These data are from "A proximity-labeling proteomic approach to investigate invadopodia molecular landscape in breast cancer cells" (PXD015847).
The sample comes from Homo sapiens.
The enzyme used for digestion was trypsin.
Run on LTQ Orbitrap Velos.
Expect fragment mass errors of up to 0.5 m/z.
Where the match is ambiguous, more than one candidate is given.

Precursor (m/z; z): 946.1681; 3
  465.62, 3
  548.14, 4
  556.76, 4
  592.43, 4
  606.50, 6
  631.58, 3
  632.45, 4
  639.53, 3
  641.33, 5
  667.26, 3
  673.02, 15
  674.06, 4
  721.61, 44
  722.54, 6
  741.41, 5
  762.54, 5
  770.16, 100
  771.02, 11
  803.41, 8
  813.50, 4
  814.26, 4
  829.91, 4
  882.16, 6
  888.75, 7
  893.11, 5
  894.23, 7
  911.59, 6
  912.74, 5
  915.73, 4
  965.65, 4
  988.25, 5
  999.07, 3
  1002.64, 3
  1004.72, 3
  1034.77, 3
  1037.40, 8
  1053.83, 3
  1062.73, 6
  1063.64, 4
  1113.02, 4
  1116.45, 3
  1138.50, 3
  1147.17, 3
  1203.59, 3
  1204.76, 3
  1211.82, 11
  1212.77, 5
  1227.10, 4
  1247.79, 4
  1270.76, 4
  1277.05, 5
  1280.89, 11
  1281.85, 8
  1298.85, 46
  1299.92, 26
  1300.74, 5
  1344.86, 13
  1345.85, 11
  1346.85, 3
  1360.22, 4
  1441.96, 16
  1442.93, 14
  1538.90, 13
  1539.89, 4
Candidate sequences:
1. QVAVRPQSVFVSPPPK[+57.0215]DNNLSC[+57.0215]ALR (0.30)
2. QVAVRPQSVFVSPPPKD[+57.0215]NNLSC[+57.0215]ALR (0.10)
3. something unlisted (0.60)
These differ only in where the modification sits.
Observed mass: 2835.482 Da
What each peak is for the first candidate:
  465.62, 3 ?
  548.14, 4 ?
  556.76, 4 ?
  592.43, 4 ?
  606.50, 6 y(5)
  631.58, 3 ?
  632.45, 4 ?
  639.53, 3 ?
  641.33, 5 ?
  667.26, 3 ?
  673.02, 15 y(11)++
  674.06, 4 ?
  721.61, 44 y(12)++
  722.54, 6 ?
  741.41, 5 ?
  762.54, 5 ?
  770.16, 100 y(13)++
  771.02, 11 ?
  803.41, 8 ?
  813.50, 4 y(14)++
  814.26, 4 ?
  829.91, 4 ?
  882.16, 6 ?
  888.75, 7 ?
  893.11, 5 ?
  894.23, 7 ?
  911.59, 6 ?
  912.74, 5 ?
  915.73, 4 ?
  965.65, 4 b(9)
  988.25, 5 ?
  999.07, 3 ?
  1002.64, 3 ?
  1004.72, 3 ?
  1034.77, 3 ?
  1037.40, 8 ?
  1053.83, 3 ?
  1062.73, 6 y(9)
  1063.64, 4 y(9) iso1
  1113.02, 4 ?
  1116.45, 3 b(20)++
  1138.50, 3 ?
  1147.17, 3 ?
  1203.59, 3 ?
  1204.76, 3 ?
  1211.82, 11 b(11)
  1212.77, 5 b(11) iso1
  1227.10, 4 ?
  1247.79, 4 y(10)
  1270.76, 4 ?
  1277.05, 5 ?
  1280.89, 11 b(12)-H2O
  1281.85, 8 ?
  1298.85, 46 b(12)
  1299.92, 26 b(12) iso1
  1300.74, 5 ?
  1344.86, 13 y(11)
  1345.85, 11 y(11) iso1
  1346.85, 3 ?
  1360.22, 4 ?
  1441.96, 16 y(12)
  1442.93, 14 y(12) iso1
  1538.90, 13 y(13)
  1539.89, 4 y(13) iso1